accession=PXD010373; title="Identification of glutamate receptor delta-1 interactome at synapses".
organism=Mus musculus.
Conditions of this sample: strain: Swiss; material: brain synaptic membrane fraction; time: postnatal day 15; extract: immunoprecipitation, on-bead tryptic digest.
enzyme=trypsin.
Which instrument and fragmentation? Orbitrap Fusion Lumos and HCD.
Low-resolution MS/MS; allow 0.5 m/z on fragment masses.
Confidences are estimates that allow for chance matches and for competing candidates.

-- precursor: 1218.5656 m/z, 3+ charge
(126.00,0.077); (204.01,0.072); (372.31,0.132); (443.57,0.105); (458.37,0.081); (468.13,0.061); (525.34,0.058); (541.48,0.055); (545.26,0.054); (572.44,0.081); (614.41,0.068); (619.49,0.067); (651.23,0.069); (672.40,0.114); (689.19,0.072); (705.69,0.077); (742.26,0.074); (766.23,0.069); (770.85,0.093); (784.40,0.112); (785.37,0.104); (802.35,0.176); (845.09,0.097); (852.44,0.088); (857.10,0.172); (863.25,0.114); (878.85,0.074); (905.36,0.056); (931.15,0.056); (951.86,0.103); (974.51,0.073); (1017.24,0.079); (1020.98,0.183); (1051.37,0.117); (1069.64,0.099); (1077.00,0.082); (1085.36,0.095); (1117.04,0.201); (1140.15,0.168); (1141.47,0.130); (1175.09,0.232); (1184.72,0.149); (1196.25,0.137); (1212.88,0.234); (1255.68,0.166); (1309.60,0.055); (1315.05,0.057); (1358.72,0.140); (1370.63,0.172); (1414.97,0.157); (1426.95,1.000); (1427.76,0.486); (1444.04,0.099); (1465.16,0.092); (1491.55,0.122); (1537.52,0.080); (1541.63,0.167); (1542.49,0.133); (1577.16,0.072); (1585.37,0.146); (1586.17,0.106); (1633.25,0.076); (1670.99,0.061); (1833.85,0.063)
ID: AENGLSTEPSSAAAAQEPDDSSAGQAEPVPRTEEVR (confidence 90%)
Monoisotopic mass: 3652.6725 Da
Precursor error: +0.7 ppm
Backbone bonds with an ion: 8 of 35
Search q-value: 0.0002
Precursor neutral mass: 3652.675 Da
Order not shown by the fragments: A1-G4, P9-A12, A15-E17, P18-R36
Labelled peaks:
m/z 1426.95: y28²⁺
m/z 1020.98: y19²⁺
m/z 802.35: b8
m/z 1140.15: y21-H2O²⁺
m/z 1541.63: y30²⁺
m/z 1255.68: y24²⁺
m/z 1184.72: y22²⁺
m/z 1585.37: y31²⁺
m/z 372.31: b4
m/z 1491.55: y29²⁺
m/z 951.86: y28³⁺
m/z 1085.36: y20²⁺ or b23-H2O²⁺
m/z 572.44: b6
m/z 468.13: b5-NH3